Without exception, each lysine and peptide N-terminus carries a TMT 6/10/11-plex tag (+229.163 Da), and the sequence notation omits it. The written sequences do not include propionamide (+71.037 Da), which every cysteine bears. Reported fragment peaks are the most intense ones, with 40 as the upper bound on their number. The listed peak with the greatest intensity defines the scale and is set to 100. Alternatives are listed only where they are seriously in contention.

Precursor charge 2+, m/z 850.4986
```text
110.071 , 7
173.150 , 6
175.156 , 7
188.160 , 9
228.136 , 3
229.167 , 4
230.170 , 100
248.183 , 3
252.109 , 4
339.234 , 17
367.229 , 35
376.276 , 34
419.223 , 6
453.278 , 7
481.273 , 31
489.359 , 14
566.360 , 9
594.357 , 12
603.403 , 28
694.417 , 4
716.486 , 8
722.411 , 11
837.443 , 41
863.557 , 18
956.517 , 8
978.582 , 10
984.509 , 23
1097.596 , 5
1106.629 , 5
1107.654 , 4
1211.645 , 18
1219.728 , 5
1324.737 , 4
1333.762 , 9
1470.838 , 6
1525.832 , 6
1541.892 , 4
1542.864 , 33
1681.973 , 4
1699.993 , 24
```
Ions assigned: 230.170 = tag ion, 837.443 = b_5, 367.229 = b_1, 376.276 = y_1, 481.273 = b_2, 603.403 = y_3, 1699.993 = precursor, 984.509 = b_6, 1211.645 = b_8, 863.557 = y_5, 339.234 = a_1, 489.359 = y_2, 594.357 = b_3, 722.411 = b_4, 978.582 = y_6, 1333.762 = y_9, 566.360 = a_3, 956.517 = a_6, 716.486 = y_4, 453.278 = a_2, 110.071 = immonium H, 419.223 = b_5^2, 1219.728 = y_8, 1097.596 = b_7, 694.417 = a_4, 228.136 = internal NL
Peptide call: HNLQDFINIK
Estimated probability: 99%
Modified residues: only the fixed ones | Formula: C72[13C]8H128N18[15N]2O20 | Monoisotopic mass: 1698.9823 Da | Precursor error: +0.2 ppm | Cleavages seen: 9 of 9 | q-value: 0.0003 | Precursor neutral mass: 1698.983 Da | Stretches of unproven order: none

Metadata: Sample species: Mus musculus. Conditions of this sample: material: brain myelin; mixed conditions: wild type and FA2H knockout at 6, 13 and 17 months. The proteins underwent trypsin digestion. Acquired on LTQ Orbitrap Velos. Note that fragments of known charge are reported as if singly charged.